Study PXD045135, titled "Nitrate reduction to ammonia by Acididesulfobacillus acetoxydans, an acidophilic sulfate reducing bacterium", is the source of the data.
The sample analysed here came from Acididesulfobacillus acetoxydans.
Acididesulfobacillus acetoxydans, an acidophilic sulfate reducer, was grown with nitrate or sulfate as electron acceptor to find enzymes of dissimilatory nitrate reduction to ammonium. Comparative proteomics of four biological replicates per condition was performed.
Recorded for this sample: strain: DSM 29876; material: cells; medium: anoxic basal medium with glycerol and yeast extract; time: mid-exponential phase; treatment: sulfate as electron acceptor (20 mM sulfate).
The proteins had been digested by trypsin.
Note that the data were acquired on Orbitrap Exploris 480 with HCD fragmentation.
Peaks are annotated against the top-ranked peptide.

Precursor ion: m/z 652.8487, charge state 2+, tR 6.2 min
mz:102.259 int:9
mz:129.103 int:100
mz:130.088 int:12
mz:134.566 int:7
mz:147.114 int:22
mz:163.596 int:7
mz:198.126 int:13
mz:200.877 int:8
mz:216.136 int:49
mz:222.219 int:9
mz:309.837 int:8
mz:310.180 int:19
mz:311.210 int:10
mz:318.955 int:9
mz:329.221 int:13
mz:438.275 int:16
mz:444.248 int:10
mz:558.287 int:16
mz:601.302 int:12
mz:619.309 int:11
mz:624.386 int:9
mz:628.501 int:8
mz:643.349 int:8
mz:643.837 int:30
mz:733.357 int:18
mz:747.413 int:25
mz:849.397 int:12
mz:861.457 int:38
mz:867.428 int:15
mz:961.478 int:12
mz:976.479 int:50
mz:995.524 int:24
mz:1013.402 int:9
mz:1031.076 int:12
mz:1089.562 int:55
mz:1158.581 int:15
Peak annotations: 129.103: y1-H2O, 130.088: y1-NH3, 147.114: y1, 198.126: b2-H2O, 216.136: b2, 311.210: b3-H2O, 329.221: b3, 438.275: y3, 444.248: b4, 558.287: b6, 601.302: int. PPDYK, 643.837: p-H2O++, 747.413: y6, 861.457: y8, 867.428: b9, 976.479: y9, 1089.562: y10, 1158.581: b11
Candidate: SKIDGGPPDYKK 95%
Calculated monoisotopic mass: 1303.6772 Da | Cleavages seen: 6 of 11 | Measured neutral mass: 1303.683 Da | Order not fixed by the main ion series: S1-K2, P7-D9, Y10-K11